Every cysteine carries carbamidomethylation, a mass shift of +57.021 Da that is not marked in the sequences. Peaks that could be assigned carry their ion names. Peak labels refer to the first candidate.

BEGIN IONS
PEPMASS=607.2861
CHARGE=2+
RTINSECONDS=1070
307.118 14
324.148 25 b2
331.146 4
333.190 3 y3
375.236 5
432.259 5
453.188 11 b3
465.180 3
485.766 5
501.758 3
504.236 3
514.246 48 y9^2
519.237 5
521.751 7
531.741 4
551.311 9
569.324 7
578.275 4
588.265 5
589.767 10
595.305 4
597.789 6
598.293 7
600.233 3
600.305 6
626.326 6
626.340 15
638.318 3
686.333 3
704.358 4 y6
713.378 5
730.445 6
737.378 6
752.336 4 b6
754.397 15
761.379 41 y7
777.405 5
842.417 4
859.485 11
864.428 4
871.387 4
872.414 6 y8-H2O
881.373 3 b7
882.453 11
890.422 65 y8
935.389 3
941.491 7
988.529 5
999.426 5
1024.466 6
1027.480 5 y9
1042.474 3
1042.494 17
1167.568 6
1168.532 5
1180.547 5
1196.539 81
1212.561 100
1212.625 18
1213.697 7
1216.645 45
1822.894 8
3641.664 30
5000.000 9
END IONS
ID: WHEGLEEASR 0.99
Theoretical neutral mass: 1212.5523 Da
Mass error: +4.4 ppm
Matched intensity: 27%
Cleavages seen: 6 of 9
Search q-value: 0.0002

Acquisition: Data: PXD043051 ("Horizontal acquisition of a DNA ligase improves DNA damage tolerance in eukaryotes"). Source organism: Adineta vaga. Sample details: material: whole animal soluble protein extract. Digestion was done with trypsin. The instrument was timsTOF Pro.